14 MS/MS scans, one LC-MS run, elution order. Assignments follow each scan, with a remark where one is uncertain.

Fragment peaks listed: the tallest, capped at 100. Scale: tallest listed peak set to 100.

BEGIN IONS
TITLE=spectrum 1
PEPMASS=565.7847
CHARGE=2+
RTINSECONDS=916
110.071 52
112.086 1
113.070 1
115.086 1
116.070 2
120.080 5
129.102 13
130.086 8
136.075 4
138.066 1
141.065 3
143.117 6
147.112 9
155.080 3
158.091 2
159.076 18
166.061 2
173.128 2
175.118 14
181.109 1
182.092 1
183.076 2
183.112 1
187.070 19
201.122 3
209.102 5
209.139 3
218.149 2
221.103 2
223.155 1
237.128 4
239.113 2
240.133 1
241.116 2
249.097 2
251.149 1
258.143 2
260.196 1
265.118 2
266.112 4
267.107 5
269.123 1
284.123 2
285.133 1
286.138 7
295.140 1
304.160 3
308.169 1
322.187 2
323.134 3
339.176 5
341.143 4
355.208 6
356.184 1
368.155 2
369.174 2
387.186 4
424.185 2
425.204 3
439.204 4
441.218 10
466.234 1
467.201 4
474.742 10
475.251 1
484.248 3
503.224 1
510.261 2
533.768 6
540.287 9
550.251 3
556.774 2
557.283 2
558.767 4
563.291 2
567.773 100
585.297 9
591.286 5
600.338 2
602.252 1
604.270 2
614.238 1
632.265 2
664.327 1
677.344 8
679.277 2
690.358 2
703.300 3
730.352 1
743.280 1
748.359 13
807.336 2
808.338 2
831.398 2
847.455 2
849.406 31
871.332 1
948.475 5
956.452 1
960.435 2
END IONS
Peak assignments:
110.071 imm(H)
112.086 imm(R-NH3)
155.080 a2
158.091 y1-NH3
175.118 y1
183.076 b2
266.112 b3-H2O
284.123 b3
304.160 y2
308.169 internal GLH
323.134 b4-H2O
339.176 y5++
341.143 b4
441.218 y3
466.234 y8-NH3++
540.287 y4
563.291 a6
591.286 b6
677.344 y5
690.358 b7
847.455 y7
956.452 b9
Best match: (-18.01)-EATGLHVHER
ID confidence: likely

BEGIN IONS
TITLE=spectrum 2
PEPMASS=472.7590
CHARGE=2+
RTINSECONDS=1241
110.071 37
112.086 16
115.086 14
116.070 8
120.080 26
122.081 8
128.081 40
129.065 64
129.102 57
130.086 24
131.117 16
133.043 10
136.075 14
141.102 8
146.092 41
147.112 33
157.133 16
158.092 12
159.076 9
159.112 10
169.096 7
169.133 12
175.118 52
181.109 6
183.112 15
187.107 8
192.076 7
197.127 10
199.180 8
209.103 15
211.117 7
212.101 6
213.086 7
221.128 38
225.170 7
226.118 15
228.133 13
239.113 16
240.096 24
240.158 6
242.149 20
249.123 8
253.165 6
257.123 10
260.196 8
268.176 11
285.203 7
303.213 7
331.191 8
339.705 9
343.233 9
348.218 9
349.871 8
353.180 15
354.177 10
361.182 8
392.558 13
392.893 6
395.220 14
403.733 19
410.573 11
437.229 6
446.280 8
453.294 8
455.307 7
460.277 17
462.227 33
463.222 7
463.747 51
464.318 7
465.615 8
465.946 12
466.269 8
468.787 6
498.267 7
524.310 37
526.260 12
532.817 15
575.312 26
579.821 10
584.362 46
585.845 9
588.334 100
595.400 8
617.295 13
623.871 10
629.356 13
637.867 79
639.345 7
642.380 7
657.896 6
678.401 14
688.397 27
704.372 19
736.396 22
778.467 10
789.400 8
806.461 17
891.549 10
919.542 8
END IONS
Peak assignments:
112.086 imm(R-NH3)
158.092 y1-NH3
175.118 y1
239.113 b2-H2O
240.096 b2-NH3
257.123 b2
353.180 b3-NH3
361.182 y2
462.227 y3
466.269 b4-NH3
575.312 y4
688.397 y5
Best match: QQLLTE(+57.02)R
ID confidence: possible

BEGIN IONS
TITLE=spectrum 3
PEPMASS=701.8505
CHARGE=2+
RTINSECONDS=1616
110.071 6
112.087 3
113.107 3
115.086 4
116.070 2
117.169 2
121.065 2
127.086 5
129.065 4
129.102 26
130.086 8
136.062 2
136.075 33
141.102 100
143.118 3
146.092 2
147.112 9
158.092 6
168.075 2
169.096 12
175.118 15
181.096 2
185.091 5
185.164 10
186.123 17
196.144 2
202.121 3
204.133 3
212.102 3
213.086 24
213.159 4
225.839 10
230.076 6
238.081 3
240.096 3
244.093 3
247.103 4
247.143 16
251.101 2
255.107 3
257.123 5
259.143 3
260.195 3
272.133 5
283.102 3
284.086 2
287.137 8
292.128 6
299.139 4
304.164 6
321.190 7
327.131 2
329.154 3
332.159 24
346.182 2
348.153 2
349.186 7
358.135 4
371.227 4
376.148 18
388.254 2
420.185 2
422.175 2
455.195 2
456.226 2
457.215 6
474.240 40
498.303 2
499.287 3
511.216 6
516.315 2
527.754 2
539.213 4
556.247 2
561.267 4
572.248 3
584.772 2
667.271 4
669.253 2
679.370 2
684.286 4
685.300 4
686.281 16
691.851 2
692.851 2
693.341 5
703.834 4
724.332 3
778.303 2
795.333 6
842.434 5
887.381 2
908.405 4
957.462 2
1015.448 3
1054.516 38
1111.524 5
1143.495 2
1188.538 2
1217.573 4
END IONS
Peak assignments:
129.102 y1-H2O
130.086 y1-NH3
136.075 imm(Y)
147.112 y1
260.195 y2
321.190 a2
332.159 b2-NH3
349.186 b2
371.227 y3-NH3
376.148 internal YPD
388.254 y3
420.185 internal YQQ
498.303 y4-H2O
499.287 y4-NH3
516.315 y4
527.754 y8++
539.213 internal YPDY
561.267 b4
572.248 b8++
667.271 internal PDYYQ
679.370 y5
692.851 parent-H2O++
693.341 parent-NH3++
724.332 b5
842.434 y6
887.381 b6
957.462 y7
1015.448 b7
1054.516 y8
1143.495 b8
1217.573 y9
Best match: K(+57.02)YPDYYQQIK
ID confidence: likely
Not ruled out: (+57.02)-KYPDYYQQIK (unlikely)
The peaks do not settle the modification site.

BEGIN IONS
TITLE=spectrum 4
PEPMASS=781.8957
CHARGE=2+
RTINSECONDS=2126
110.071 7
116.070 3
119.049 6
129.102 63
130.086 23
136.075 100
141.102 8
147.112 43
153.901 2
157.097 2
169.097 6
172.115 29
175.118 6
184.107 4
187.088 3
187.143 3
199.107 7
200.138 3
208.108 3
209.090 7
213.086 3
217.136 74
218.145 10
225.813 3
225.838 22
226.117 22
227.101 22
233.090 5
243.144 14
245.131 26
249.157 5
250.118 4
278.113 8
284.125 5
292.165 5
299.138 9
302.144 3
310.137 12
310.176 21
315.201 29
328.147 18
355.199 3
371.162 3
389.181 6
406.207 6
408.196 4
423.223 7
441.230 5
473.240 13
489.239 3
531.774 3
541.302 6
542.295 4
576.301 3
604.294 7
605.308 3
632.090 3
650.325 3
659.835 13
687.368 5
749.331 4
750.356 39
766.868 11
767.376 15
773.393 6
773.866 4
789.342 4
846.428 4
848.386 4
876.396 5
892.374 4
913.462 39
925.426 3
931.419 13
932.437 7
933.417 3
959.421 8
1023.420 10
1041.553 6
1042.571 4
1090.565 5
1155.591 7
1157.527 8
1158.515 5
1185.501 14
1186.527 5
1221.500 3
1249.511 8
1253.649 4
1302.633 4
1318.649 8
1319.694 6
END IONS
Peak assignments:
129.102 y1-H2O
130.086 y1-NH3
136.075 imm(Y)
147.112 y1
217.136 a2
245.131 b2
292.165 y2-H2O
310.137 internal PET-H2O
310.176 y2
328.147 internal PET
406.207 internal YNK
408.196 b3
441.230 internal PETI
473.240 y3
489.239 b8++
604.294 internal PETIY
650.325 b5
659.835 y10++
687.368 y5
773.393 parent-NH3++
913.462 y7
1041.553 y8
1090.565 b9
1155.591 y9
1318.649 y10
Best match: MIYNKPETIYYK
ID confidence: confident

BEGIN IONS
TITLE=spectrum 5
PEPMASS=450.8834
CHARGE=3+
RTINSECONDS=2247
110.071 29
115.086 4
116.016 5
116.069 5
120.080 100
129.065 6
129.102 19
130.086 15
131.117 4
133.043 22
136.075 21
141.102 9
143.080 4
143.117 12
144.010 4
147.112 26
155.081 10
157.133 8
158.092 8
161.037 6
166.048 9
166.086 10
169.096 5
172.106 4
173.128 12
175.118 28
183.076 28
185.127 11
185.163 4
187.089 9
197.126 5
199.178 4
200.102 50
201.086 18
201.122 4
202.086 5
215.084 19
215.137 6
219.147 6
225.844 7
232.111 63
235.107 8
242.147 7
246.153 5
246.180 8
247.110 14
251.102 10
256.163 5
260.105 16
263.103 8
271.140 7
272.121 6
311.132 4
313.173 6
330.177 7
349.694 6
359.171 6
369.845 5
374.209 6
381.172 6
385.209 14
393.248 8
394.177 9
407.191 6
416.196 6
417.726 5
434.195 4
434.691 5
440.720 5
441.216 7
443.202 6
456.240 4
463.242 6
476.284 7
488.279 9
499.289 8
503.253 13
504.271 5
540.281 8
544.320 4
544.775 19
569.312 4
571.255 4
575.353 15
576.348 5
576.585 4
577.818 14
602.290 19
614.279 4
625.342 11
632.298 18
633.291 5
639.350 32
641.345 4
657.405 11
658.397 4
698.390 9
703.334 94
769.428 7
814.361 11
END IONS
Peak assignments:
110.071 imm(H)
120.080 imm(F)
136.075 imm(Y)
158.092 y1-NH3
175.118 y1
235.107 a2
263.103 b2
313.173 y5++
463.242 y8++
488.279 y4
544.775 y9++
602.290 y10++
625.342 y5
Best match: FDYNSVHAIER
ID confidence: likely

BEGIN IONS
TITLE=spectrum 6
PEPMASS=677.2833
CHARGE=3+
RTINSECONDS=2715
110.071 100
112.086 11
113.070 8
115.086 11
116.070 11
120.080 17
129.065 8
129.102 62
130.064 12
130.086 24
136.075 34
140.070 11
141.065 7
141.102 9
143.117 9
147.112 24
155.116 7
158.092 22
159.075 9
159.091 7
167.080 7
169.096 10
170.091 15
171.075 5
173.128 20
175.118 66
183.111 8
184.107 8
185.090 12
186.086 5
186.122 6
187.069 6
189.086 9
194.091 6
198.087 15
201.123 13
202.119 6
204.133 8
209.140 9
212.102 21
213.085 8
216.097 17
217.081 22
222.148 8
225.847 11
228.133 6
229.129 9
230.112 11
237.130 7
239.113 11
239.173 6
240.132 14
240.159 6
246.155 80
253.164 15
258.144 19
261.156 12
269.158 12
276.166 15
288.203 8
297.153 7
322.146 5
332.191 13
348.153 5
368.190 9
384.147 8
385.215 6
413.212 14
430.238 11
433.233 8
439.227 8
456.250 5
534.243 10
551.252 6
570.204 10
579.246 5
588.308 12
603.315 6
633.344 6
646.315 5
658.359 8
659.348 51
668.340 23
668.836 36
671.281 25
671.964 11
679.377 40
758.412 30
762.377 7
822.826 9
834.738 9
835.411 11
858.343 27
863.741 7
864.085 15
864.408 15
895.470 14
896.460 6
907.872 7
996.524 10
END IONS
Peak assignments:
129.102 y1-H2O
130.086 y1-NH3
147.112 y1
186.122 y2-H2O
198.087 b3-H2O
204.133 y2
216.097 b3
258.144 y6-NH3++
261.156 y3
297.153 b4-H2O
332.191 y4
368.190 b5-H2O
433.233 y5
671.281 parent-H2O+++
822.826 y15++
858.343 y16++
907.872 y17++
Best match: GGTVADLDEQDEETVTAGGK + a calcium ion in place of two protons (+37.947 Da) (site open)
ID confidence: possible

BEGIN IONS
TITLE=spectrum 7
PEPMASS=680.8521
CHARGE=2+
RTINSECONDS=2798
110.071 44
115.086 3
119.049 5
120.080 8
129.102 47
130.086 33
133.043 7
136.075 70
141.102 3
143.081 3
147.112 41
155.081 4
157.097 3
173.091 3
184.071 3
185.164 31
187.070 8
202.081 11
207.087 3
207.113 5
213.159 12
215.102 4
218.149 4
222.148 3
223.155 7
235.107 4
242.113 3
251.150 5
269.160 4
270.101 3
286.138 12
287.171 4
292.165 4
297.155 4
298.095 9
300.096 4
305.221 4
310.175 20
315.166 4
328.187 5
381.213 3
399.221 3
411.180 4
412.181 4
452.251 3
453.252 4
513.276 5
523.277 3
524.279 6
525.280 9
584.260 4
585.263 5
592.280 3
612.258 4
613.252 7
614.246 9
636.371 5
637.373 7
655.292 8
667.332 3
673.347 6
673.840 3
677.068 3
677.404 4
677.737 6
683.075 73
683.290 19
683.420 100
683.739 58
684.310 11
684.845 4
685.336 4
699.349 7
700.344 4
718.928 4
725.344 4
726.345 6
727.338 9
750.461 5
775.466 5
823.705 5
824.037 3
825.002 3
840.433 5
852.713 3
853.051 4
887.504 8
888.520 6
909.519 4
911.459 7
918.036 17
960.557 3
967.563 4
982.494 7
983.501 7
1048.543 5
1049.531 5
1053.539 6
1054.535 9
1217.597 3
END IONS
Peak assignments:
110.071 imm(H)
129.102 y1-H2O
130.086 y1-NH3
133.043 imm(C(cam))
136.075 imm(Y)
147.112 y1
184.071 b3-H2O
202.081 b3
287.171 a4
292.165 y2-H2O
297.155 b4-H2O
310.175 y2
315.166 b4
381.213 y3
411.180 internal LC(+57.02)H
452.251 y4
523.277 y5
584.260 a6
612.258 b6
636.371 y6
725.344 b7
Best match: GGSLC(+57.02)HILAAAYK
ID confidence: confident

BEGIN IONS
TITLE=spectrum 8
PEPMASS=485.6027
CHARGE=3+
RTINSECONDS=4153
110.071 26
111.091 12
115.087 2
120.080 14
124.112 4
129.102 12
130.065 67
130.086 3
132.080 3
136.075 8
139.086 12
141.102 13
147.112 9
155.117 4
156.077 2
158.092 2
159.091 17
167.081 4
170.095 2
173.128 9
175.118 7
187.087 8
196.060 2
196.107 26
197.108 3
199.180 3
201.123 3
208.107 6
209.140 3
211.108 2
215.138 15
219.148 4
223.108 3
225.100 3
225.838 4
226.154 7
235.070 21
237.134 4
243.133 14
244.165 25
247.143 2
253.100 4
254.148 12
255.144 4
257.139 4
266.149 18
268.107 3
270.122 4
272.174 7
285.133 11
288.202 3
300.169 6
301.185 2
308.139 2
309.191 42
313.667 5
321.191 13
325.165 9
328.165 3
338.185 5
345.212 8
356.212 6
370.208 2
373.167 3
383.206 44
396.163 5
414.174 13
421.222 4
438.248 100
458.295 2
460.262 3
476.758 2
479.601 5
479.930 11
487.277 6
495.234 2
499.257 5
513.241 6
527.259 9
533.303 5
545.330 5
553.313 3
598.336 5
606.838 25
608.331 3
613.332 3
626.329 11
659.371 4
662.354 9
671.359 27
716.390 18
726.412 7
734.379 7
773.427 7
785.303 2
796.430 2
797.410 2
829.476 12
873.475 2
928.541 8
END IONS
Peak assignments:
110.071 imm(H)
120.080 imm(F)
129.102 y1-H2O
130.086 y1-NH3
147.112 y1
215.138 a2
226.154 y2-H2O
243.133 b2
244.165 y2
313.667 b5++
345.212 y3
370.208 b6++
396.163 internal EFH-H2O
414.174 internal EFH
458.295 y4
479.601 parent-H2O+++
479.930 parent-NH3+++
499.257 b9++
513.241 internal EFHV
527.259 b4
533.303 y10++
545.330 y5
598.336 a5
606.838 y11++
626.329 b5
659.371 y6
662.354 y12-H2O++
671.359 y12++
716.390 y7
796.430 b7
829.476 y8
928.541 y9
Best match: IEFHVIGNSLTPK
ID confidence: confident

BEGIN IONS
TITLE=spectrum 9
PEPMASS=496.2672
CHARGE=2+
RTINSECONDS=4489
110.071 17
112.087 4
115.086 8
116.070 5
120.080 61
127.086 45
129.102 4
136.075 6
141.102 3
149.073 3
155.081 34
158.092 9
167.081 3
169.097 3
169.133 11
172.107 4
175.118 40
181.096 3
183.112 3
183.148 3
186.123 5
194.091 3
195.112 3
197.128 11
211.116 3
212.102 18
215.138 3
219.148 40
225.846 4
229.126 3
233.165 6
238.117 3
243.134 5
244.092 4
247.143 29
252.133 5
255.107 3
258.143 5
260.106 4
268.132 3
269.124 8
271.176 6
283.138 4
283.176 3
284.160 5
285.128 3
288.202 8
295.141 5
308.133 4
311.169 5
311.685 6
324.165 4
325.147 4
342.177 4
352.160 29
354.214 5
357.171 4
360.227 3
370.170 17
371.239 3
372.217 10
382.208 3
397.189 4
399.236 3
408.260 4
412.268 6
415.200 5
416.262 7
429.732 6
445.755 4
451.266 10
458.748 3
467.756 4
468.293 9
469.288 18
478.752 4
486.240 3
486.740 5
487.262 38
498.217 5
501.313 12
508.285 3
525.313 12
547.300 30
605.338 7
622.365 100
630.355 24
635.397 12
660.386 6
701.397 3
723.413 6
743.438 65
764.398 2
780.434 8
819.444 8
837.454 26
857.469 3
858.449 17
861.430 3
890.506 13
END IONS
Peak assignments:
112.087 imm(R-NH3)
127.086 a2
155.081 b2
158.092 y1-NH3
169.133 internal PV-CO
175.118 y1
194.091 b3-H2O
195.112 internal PP
197.128 internal PV
212.102 b3
252.133 internal PGP
269.124 b4
311.685 y6++
342.177 a5
352.160 b5-H2O
354.214 y3-NH3
370.170 b5
371.239 y3
382.208 y8-NH3++
451.266 y4-NH3
458.748 y10-H2O++
467.756 y10++
468.293 y4
487.262 parent-H2O++
508.285 y5-NH3
525.313 y5
605.338 y6-NH3
622.365 y6
723.413 y7
780.434 y8
819.444 y9-H2O
837.454 y9
Best match: GPGGTPGPPVR
ID confidence: confident

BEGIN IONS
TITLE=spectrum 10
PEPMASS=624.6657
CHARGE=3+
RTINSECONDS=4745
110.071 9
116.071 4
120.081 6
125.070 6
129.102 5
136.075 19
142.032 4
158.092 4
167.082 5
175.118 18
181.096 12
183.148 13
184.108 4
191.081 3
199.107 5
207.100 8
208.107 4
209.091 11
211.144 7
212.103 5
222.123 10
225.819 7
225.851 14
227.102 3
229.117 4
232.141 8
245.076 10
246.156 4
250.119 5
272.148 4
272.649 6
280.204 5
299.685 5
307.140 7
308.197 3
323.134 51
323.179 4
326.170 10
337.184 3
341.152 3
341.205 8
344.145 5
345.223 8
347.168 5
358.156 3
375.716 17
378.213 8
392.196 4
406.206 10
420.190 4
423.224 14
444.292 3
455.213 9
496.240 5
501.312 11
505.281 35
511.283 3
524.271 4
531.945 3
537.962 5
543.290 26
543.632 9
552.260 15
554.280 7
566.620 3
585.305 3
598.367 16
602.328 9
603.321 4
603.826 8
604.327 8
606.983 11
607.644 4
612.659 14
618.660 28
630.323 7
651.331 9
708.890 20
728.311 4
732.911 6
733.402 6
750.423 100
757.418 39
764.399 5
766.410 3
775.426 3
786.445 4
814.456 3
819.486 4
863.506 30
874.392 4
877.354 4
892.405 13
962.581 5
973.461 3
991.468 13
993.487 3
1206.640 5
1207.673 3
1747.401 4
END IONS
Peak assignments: nothing assigned
Best match: no reliable match

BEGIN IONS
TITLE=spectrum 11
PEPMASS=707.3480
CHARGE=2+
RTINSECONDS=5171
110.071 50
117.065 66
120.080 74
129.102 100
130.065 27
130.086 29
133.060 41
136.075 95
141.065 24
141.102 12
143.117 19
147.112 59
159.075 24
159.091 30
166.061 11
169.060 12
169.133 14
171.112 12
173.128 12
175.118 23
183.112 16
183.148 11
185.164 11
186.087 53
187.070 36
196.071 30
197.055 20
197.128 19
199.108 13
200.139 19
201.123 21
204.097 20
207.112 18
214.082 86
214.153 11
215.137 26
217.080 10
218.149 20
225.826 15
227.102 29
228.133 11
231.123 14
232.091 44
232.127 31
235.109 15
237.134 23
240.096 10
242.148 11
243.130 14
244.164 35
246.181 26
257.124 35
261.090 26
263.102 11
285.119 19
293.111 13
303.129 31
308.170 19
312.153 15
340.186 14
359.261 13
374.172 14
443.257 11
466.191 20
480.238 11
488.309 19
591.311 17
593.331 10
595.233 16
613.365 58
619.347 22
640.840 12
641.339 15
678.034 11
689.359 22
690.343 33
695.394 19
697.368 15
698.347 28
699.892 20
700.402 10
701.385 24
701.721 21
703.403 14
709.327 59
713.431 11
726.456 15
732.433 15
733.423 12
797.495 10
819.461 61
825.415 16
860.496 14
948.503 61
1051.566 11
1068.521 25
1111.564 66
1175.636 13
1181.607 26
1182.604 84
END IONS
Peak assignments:
117.065 a1
129.102 y1-H2O
130.086 y1-NH3
136.075 imm(Y)
147.112 y1
204.097 a2
214.082 b2-H2O
232.091 b2
246.181 y2
285.119 b3-H2O
303.129 b3
359.261 y3
374.172 internal LME
466.191 b4
488.309 y4
595.233 b5
619.347 y5
698.347 parent-H2O++
732.433 y6
819.461 y7
948.503 y8
1111.564 y9
1182.604 y10
Best match: (+57.02)-SSAYESLMEIVK
ID confidence: likely

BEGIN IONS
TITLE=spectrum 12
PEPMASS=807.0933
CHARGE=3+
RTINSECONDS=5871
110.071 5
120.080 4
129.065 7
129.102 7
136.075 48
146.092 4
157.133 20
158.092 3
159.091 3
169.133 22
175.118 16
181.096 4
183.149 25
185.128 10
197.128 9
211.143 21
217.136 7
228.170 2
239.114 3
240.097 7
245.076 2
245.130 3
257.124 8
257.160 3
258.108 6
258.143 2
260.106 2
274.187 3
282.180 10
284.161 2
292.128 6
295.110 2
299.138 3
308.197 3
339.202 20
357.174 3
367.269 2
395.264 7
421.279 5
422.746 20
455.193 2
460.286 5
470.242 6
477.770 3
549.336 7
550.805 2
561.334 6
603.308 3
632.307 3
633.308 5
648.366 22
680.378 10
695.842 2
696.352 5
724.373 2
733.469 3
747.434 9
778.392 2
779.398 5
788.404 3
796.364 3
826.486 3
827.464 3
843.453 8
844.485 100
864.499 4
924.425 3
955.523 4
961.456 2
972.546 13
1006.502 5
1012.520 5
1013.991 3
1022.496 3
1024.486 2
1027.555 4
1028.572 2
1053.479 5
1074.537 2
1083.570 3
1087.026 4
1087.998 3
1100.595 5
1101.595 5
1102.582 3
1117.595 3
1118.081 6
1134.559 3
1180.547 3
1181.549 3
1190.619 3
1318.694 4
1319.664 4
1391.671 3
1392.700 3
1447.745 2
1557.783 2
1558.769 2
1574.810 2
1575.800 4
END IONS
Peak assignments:
136.075 imm(Y)
157.133 a2
158.092 y1-NH3
169.133 internal PV-CO
175.118 y1
183.149 internal IP-CO
185.128 b2
197.128 internal PV
211.143 internal IP
257.124 internal QQ
257.160 y2-NH3
258.108 internal Q(+0.98)Q
260.106 internal QM
274.187 y2
282.180 b3
284.161 internal PVS
295.110 internal MY
308.197 internal PLP
339.202 internal PIQ
367.269 a4
395.264 b4
421.279 internal IPLP
422.746 y8++
460.286 y4
470.242 internal PIQM
477.770 y9-H2O++
549.336 internal PLPIQ
550.805 y10++
561.334 y5
633.308 internal PIQMY
648.366 y6
680.378 internal PLPIQM
747.434 y7
778.392 y13++
796.364 internal PIQMYY
827.464 y8-NH3
844.485 y8
864.499 b8
955.523 y9-NH3
972.546 y9
1027.555 b9
1083.570 y10-NH3
1100.595 y10
1101.595 y10 isotope
1118.081 y19++
1190.619 b10
1319.664 b11
1392.700 y12
1557.783 b13-H2O
1558.769 b13-NH3
Best match: AIPLPIQMYYQ(+0.98)QQPVSTSVVR
ID confidence: probable
Not ruled out: AIPLPIQMYYQQQPVSTSVVR selected as M+1 (unlikely)
Deamidation and a 13C precursor both add about 1 Da.

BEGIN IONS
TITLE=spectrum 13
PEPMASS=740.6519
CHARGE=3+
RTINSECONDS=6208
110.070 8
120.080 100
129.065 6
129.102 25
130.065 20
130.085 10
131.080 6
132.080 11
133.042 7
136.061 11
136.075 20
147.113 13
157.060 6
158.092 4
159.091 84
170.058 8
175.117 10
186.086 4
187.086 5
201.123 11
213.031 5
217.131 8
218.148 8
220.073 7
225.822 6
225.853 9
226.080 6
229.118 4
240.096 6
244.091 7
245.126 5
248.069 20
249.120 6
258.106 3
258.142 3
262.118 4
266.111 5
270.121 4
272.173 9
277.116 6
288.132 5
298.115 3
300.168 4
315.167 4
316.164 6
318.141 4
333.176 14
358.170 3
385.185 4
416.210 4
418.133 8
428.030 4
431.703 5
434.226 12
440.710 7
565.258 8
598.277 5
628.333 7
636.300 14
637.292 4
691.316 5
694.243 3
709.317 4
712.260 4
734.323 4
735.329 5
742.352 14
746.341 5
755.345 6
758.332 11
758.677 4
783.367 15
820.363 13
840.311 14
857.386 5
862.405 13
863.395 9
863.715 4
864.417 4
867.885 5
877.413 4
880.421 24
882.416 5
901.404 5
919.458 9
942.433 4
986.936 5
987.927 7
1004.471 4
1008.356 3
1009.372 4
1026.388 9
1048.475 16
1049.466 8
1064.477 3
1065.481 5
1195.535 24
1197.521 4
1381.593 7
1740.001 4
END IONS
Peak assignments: nothing assigned
Best match: no confident match

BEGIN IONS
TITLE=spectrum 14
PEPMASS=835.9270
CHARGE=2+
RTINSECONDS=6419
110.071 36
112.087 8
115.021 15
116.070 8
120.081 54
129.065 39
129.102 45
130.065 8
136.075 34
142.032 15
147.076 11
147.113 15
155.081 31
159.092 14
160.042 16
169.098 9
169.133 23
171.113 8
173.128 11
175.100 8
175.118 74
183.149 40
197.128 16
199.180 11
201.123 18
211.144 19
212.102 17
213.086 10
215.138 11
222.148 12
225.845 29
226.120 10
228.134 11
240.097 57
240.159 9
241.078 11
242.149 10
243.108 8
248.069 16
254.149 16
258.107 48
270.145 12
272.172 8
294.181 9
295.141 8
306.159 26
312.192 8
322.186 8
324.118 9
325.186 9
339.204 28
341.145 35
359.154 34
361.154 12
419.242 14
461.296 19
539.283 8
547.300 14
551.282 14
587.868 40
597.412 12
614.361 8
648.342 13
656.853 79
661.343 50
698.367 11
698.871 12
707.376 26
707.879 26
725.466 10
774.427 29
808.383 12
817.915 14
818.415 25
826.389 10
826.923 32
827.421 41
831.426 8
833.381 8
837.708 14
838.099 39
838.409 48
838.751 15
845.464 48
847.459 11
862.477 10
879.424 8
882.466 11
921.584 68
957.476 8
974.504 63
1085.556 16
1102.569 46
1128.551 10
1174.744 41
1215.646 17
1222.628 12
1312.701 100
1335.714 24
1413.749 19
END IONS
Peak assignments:
112.087 imm(R-NH3)
175.118 y1
183.149 internal PL-CO
211.144 internal PL
228.134 internal LN
240.097 b2-H2O
241.078 b2-NH3
242.149 internal LQ
243.108 internal NQ
258.107 b2
294.181 internal TPL-H2O
306.159 y2
312.192 internal TPL
339.204 internal PLQ
341.145 b3-H2O
359.154 b3
419.242 y3
539.283 internal PLQEA
547.300 y4
551.282 b5-H2O
648.342 y11-NH3++
656.853 y11++
661.343 y5
698.367 y12-H2O++
698.871 y12-NH3++
707.376 y12++
707.879 y12++ isotope
774.427 y6
808.383 b7-H2O
826.389 b7
826.923 parent-H2O++
827.421 parent-NH3++
845.464 y7
879.424 b8-H2O
957.476 y8-NH3
974.504 y8
1102.569 y9
1215.646 y10
1312.701 y11
1413.749 y12
Best match: EQTPLQEALNQLMR
ID confidence: confident

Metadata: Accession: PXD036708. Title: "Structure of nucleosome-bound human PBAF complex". The sample originates from Homo sapiens. The proteins had been digested by trypsin. Acquired on Q Exactive with HCD.